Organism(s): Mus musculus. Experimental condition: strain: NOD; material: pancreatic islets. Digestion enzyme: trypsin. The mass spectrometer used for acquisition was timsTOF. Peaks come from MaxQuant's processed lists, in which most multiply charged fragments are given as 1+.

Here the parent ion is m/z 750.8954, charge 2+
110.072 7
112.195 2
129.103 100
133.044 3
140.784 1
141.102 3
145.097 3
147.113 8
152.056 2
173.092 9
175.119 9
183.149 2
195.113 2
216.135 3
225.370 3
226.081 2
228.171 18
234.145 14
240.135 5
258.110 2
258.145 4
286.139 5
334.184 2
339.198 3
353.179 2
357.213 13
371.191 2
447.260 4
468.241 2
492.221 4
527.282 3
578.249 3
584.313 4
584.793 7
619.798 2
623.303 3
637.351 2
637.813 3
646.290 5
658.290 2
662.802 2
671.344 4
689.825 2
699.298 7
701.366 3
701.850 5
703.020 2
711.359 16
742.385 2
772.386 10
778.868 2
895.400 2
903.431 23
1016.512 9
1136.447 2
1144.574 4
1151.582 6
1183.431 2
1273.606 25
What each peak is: H immonium at 110.072; y1-H2O at 129.103; y1 at 147.113; y2-H2O at 216.135; b2 at 228.171; y2 at 234.145; int KE-H2O at 240.135; int EQ at 258.110; int KE at 258.145; b3-H2O at 339.198; int EQL-H2O at 353.179; b3 at 357.213; int EQL at 371.191; y4 at 447.260; b4-NH3 at 468.241; y5 at 584.313; b10^2 at 584.793; y6 at 671.344; y12^2 at 701.366; precursor-NH3^2 at 742.385; y7 at 772.386; y8 at 903.431; y9 at 1016.512; y10 at 1144.574; y11 at 1273.606
Proposed peptides:
  VKEQLMTSHNVSK | near certain
Formula: C63H109N19O21S; Calculated monoisotopic mass: 1499.7766 Da; Mass error: -0.2 ppm; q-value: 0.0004; Protein: Secretagogin (Scgn, Q91WD9); Observed mass: 1499.776 Da